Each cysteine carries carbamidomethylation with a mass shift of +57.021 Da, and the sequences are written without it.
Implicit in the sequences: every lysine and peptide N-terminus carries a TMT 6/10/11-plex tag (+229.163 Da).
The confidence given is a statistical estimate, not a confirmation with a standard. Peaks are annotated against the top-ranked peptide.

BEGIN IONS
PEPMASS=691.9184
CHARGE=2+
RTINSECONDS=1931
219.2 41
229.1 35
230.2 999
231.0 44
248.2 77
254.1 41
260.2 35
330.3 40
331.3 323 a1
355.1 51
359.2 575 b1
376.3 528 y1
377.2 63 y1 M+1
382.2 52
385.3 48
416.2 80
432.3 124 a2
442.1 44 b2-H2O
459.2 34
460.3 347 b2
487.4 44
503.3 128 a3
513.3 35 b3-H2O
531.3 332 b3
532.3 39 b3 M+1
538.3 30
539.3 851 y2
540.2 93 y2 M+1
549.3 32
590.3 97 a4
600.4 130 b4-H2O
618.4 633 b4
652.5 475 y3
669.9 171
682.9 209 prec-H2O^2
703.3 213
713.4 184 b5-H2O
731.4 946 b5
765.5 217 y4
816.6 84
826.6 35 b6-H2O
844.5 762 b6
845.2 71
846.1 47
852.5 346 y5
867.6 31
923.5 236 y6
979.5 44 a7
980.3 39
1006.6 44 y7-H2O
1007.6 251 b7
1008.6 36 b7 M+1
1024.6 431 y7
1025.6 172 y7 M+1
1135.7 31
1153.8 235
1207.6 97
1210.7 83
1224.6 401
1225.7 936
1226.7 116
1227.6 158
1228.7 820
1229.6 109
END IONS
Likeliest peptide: ETASLIYK [near certain, 99%]
Modifications: only the fixed ones | Calculated monoisotopic mass: 1381.8223 Da | Precursor mass error: -0.0 ppm | Backbone bonds with an ion: 7 of 7 | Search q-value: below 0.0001 | Neutral mass: 1381.822 Da

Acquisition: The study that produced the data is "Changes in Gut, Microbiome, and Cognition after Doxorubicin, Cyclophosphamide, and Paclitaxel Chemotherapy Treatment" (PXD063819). The sample under study is from Mus musculus. For digestion, trypsin was used. Note that the instrument was Orbitrap Eclipse. Fragment masses are of low resolution, good to about 0.5 m/z.